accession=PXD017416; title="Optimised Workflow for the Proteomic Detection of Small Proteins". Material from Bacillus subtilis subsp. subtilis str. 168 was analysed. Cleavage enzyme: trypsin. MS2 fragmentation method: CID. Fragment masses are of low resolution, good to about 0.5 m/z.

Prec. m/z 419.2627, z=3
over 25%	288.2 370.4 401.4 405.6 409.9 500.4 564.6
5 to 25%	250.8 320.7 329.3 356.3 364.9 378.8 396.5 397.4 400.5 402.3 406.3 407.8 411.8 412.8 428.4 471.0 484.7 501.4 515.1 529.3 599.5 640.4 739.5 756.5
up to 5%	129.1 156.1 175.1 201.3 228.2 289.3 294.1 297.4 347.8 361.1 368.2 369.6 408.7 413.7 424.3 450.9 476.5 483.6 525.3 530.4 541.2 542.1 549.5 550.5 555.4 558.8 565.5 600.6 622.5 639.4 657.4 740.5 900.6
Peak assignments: 175.1 -> y1; 288.2 -> y2; 401.4 -> y3; 500.4 -> y4; 250.8 -> y4 2+; 599.5 -> y5; 900.6 -> y8; 450.9 -> y8 2+; 515.1 -> y9 2+; 564.6 -> y10 2+; 228.2 -> b2; 356.3 -> b3; 657.4 -> b6; 329.3 -> b6 2+; 756.5 -> b7; 378.8 -> b7 2+; 428.4 -> b8 2+; 525.3 -> b5-NH3; 639.4 -> b6-H2O; 640.4 -> b6-NH3; 739.5 -> b7-NH3; 402.3 -> y3 isotope; 501.4 -> y4 isotope; 600.6 -> y5 isotope; 740.5 -> b7-NH3 isotope
Plausible peptides:
#1 KVKEGDVVIIR | 99%
Modified residues: none
Elemental formula: C56H102N16O16
Mass error: +0.2 ppm
Share of listed intensity explained: 57%
Cleavages seen: 8 of 10
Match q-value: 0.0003
Protein match: Dihydroxy-acid dehydratase (ilvD, P51785)
Protein's organism: Bacillus subtilis
Precursor neutral mass: 1254.766 Da